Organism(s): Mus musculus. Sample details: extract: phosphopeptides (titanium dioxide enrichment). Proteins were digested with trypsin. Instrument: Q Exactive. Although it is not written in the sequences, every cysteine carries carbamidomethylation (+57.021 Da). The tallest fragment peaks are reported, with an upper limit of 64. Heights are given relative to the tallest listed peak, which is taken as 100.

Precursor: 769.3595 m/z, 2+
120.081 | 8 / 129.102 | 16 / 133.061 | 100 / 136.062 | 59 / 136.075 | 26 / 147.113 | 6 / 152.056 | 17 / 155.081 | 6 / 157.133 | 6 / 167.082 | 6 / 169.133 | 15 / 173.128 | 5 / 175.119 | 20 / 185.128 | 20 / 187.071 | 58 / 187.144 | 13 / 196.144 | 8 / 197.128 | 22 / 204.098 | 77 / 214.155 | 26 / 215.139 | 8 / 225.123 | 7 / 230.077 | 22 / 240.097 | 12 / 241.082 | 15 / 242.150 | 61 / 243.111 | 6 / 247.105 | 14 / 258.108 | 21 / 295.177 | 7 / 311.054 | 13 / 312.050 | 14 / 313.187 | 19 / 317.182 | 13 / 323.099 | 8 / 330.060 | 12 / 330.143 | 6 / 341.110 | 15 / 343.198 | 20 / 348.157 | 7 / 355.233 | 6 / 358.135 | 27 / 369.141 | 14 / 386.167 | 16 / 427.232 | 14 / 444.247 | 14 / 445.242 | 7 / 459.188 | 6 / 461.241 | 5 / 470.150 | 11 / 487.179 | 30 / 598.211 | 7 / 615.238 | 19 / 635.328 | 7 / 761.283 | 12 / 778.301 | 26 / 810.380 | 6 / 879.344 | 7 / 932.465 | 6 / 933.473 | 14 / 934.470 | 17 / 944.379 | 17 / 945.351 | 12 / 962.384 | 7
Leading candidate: DNQEQYTTIQIAN
How sure: 0.99
Modifications: none
Chemical formula: C64H100N18O26
Share of listed intensity explained: 66%
Cleavage: one end was not made by the enzyme
Matched peaks: 133.061 -> y1, 136.075 -> imm Y, 157.133 -> IA-CO internal, 185.128 -> IA internal, 187.071 -> y2-NH3, 187.144 -> TI-CO internal, 197.128 -> TI-H2O internal, 204.098 -> y2, 214.155 -> IQ-CO internal, 215.139 -> TI internal, 230.077 -> b2, 240.097 -> QE-H2O internal, 242.150 -> IQ internal, 243.111 -> NQ internal, 258.108 -> QE internal, 313.187 -> QIA internal, 317.182 -> y3, 330.143 -> a3, 341.110 -> b3-NH3, 343.198 -> TIQ internal, 355.233 -> IQI internal, 358.135 -> b3, 386.167 -> QEQ internal, 427.232 -> y4-H2O, 444.247 -> TTIQ internal, 445.242 -> y4, 470.150 -> b4-NH3, 487.179 -> b4, 598.211 -> b5-NH3, 615.238 -> b5, 778.301 -> b6, 879.344 -> b7, 962.384 -> b8-H2O